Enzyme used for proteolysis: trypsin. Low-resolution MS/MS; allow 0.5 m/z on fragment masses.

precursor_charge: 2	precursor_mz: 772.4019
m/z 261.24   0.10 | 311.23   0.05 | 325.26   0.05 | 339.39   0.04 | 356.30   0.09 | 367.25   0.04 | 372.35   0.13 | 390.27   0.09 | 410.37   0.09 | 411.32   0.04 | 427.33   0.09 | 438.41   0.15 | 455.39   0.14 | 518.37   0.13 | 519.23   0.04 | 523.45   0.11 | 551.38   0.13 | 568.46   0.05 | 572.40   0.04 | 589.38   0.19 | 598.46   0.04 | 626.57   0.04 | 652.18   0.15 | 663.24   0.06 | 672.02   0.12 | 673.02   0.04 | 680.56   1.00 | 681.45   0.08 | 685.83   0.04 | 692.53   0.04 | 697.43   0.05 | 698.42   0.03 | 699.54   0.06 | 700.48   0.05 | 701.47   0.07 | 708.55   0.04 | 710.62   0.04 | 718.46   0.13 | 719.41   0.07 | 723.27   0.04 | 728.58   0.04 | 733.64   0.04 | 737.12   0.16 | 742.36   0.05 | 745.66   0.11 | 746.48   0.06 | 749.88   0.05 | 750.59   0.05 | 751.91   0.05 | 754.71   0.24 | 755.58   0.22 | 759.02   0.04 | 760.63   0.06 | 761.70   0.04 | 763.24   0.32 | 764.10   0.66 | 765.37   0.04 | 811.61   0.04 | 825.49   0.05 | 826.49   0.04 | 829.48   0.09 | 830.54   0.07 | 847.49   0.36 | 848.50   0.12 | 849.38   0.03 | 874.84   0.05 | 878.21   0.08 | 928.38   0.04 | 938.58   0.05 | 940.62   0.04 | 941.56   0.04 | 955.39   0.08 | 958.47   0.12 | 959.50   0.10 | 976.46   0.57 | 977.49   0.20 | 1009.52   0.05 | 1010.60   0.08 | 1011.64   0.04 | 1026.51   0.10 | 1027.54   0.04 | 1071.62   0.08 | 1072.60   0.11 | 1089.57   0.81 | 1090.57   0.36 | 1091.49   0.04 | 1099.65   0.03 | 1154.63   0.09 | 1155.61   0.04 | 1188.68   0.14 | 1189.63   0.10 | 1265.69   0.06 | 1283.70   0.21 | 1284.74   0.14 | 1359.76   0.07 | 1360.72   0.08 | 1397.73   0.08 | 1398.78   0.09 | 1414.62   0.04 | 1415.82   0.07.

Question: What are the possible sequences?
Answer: ALGNVLEEEAKENK (secure)

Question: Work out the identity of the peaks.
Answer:
680.56  y12^2+
1089.57  y9
976.46  y8
1090.57  y9 iso1
847.49  y7
763.24  precursor-H2O^2+
1283.70  b12
977.49  y8 iso1
589.38  y5
737.12  y13^2+
438.41  b5-NH3
652.18  y11^2+
455.39  b5
1188.68  y10
551.38  b6-NH3
718.46  y6
372.35  y3-H2O
518.37  y4
958.47  y8-H2O
848.50  y7 iso1
1072.60  y9-NH3
1026.51  b10
261.24  y2
1189.63  y10 iso1
1154.63  b11
829.48  y7-H2O
390.27  y3
356.30  b4
427.33  a5
955.39  b9
1071.62  y9-H2O
1397.73  b13
719.41  y6 iso1
701.47  y6-NH3
1359.76  y12
1265.69  b12-H2O
568.46  b6
1009.52  b10-NH3
697.43  b7
938.58  b9-NH3
826.49  b8
1027.54  b10 iso1
519.23  y4 iso1
1155.61  b11 iso1
572.40  y5-NH3

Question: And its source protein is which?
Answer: UspA domain-containing protein (CGI_10007259, K1P878), residues 59 to 72; it is shared, with other genes numbering 3.

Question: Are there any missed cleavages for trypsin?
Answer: 1 found, after K11.

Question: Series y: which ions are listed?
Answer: y2, y3, y4, y5, y6, y7, y8, y9, y10, y11, y12 and y13.